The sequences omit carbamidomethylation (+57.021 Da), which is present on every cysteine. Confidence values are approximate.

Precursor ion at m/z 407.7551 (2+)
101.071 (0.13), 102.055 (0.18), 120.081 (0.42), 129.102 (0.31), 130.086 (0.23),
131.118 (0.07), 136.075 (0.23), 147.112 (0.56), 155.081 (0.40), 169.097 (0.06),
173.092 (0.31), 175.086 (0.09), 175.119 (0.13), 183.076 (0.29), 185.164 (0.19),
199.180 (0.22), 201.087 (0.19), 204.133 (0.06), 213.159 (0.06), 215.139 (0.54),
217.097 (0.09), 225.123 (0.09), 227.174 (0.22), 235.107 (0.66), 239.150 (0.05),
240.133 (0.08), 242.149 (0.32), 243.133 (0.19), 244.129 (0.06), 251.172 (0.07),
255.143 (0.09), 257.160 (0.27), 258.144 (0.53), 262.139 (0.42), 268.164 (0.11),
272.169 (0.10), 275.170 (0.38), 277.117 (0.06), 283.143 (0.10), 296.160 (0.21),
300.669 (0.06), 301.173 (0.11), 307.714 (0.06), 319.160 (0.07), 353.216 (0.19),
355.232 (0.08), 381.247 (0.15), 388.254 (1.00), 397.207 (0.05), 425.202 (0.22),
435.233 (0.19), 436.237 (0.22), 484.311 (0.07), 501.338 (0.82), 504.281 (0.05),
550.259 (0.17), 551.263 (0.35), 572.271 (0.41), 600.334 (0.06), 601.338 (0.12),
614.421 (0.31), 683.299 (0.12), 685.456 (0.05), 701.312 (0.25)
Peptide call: EALLLQK [0.99]
Modifications: none
Precursor error: -0.4 ppm
Bond coverage: 6 of 6
Measured neutral mass: 813.496 Da
Order not shown by the fragments: none
Ions assigned: {"388.254": "y_3", "501.338": "y_4", "147.112": "y_1", "258.144": "y_2-NH3", "275.170": "y_2", "614.421": "y_5", "173.092": "a_2", "129.102": "y_1-H2O", "183.076": "b_2-H2O", "257.160": "y_2-H2O", "130.086": "y_1-NH3", "296.160": "b_3-H2O", "201.087": "b_2", "102.055": "a_1", "101.071": "imm. Q", "355.232": "LLQ internal", "484.311": "y_4-NH3", "251.172": "y_4++", "307.714": "y_5++", "685.456": "y_6"}

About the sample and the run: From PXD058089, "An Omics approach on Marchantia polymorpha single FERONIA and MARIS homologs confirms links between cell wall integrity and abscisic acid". Sample species: Marchantia polymorpha. Sample details: run type: fraction series; material: thallus with rhizoids; pooled conditions: Tak-1, Tak-2, Mpfer-1, Mpmri-1; extract: strong cation exchange fractionation; fraction: SCX fraction 5. The digest was prepared with trypsin. Measured on Q Exactive Plus (HCD).